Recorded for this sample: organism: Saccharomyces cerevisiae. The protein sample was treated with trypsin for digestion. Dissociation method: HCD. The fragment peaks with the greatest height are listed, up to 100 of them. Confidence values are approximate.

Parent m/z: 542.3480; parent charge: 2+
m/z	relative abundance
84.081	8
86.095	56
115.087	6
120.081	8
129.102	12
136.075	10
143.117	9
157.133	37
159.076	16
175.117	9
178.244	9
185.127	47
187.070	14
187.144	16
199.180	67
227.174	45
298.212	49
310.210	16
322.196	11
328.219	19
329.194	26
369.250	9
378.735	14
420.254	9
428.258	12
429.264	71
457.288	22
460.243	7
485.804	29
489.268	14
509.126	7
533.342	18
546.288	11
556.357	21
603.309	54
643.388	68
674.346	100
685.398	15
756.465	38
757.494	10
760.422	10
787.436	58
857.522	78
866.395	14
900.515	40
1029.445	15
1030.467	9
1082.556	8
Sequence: LLTLSVKPGR, 0.99
Modified residues: none | Molecular formula: C49H90N14O13 | Theoretical neutral mass: 1082.6812 Da | Precursor error: +0.2 ppm | Backbone bonds with an ion: 8 of 9 | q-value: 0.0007
Marked peaks: immonium K-NH3 = 84.081, immonium L/I = 86.095, y1 = 175.117, a2 = 199.180, b2 = 227.174, b3-H2O = 310.210, y6²⁺ = 322.196, b3 = 328.219, y3 = 329.194, b7-H2O²⁺ = 369.250, y7²⁺ = 378.735, y8-H2O²⁺ = 420.254, y8²⁺ = 429.264, y4 = 457.288, y9²⁺ = 485.804, p-H2O²⁺ = 533.342, y5 = 556.357, y6 = 643.388, y7 = 756.465, y8 = 857.522